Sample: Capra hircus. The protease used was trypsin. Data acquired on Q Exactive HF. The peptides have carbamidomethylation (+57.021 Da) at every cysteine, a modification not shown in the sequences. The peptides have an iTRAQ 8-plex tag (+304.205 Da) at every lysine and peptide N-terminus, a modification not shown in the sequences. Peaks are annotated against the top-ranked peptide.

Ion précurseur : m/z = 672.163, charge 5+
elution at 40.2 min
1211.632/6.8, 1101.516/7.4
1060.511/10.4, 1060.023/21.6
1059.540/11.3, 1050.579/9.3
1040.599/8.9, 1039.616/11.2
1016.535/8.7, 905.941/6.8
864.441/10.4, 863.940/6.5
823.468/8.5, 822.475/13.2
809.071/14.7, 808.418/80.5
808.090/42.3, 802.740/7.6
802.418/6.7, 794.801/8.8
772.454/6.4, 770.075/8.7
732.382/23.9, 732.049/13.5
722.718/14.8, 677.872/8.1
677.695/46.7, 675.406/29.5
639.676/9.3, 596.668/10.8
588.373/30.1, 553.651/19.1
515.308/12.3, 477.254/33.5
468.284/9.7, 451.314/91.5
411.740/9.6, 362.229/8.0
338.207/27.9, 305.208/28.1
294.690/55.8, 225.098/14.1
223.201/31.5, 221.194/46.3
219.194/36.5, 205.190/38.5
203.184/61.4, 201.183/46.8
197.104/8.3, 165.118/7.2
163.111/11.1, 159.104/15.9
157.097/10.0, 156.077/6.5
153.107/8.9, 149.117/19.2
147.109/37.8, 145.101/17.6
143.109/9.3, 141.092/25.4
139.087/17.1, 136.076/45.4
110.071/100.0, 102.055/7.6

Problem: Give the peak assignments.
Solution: imm(H) = 110.071, y1 = 451.314, b13+++ isotope = 808.418, y2++ = 294.690, b10+++ = 677.695, imm(Y) = 136.076, b13+++ = 808.090, b2 = 477.254, y2 = 588.373, y3 = 675.406, cleaved tag = 305.208, y3++ = 338.207, b11+++ isotope = 732.382, b7+++ = 553.651, int(SH) = 225.098, b11+++ = 732.049, y4 = 822.475, b6+++ = 515.308, b8+++ = 596.668, y5++ = 468.284, y4++ = 411.740, y6 = 1050.579, b9+++ = 639.676, int(SH-CO) = 197.104, b1 = 362.229, imm(E) = 102.055, b13++ = 1211.632, b6++ = 772.454

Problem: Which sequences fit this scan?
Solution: GDSKKDDEENYLDLFSHK
Confidence: confident

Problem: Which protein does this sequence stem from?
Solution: KH domain-containing, RNA-binding, signal transduction-associated protein 1 (KHDRBS1, A0A452EF54), residues 135 to 152 (not unique: other genes encoding it, 3).

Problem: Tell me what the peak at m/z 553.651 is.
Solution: m/z 553.651: b7+++, the first 7 residues (GDSKKDD), charge 3+.